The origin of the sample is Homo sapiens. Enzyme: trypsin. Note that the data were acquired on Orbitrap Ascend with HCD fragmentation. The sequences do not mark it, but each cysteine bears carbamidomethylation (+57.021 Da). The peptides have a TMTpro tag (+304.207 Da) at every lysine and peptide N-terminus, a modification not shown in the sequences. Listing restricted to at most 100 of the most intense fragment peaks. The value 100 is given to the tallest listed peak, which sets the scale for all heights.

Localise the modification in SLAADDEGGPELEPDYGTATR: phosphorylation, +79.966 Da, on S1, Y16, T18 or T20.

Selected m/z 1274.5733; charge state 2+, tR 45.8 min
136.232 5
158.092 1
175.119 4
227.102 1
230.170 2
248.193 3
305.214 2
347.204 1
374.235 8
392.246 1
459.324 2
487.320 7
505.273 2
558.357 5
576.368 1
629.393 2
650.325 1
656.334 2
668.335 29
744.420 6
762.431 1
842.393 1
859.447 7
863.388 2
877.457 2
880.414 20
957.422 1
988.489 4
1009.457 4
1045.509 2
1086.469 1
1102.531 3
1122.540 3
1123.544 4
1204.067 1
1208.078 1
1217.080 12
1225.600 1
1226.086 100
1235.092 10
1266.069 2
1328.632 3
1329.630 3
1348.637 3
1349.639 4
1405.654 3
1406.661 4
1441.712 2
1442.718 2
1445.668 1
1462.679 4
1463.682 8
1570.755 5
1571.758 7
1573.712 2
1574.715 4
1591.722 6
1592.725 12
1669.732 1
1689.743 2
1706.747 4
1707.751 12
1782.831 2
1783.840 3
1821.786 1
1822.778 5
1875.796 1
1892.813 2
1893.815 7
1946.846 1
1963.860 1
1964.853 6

y6 at 668.335, y8 at 880.414 and y15 at 1591.722 will fit S1 but will not fit Y16. Take y6 at 668.335, y8 at 880.414 and y15 at 1591.722: this evidence fits S1 and not T18. Modification at S1 explains y6 at 668.335, y8 at 880.414 and y15 at 1591.722; modification at T20 does not. Assigned site S1: S(ph)LAADDEGGPELEPDYGTATR.

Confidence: 0.99
What each peak is: 158.092 = y1-NH3, 175.119 = y1, 227.102 = int. PE, 305.214 = tag ion, 347.204 = y3, 487.320 = b2-H3PO4, 505.273 = y5, 558.357 = b3-H3PO4, 629.393 = b4-H3PO4, 650.325 = y6-H2O, 656.334 = b3, 668.335 = y6, 744.420 = b5-H3PO4, 842.393 = b5, 859.447 = b6-H3PO4, 863.388 = y8-NH3, 880.414 = y8, 957.422 = b6, 988.489 = b7-H3PO4, 1009.457 = y9, 1045.509 = b8-H3PO4, 1086.469 = b7, 1102.531 = b9-H3PO4, 1122.540 = y10, 1123.544 = y10 isotope, 1266.069 = p-NH3^2+, 1328.632 = b11-H3PO4, 1329.630 = b11-H3PO4 isotope, 1348.637 = y12, 1349.639 = y12 isotope, 1405.654 = y13, 1406.661 = y13 isotope, 1441.712 = b12-H3PO4, 1442.718 = b12-H3PO4 isotope, 1462.679 = y14, 1570.755 = b13-H3PO4, 1571.758 = b13-H3PO4 isotope, 1573.712 = y15-H2O, 1591.722 = y15, 1706.747 = y16, 1782.831 = b15-H3PO4, 1783.840 = b15-H3PO4 isotope, 1821.786 = y17, 1875.796 = y18-NH3, 1892.813 = y18, 1963.860 = y19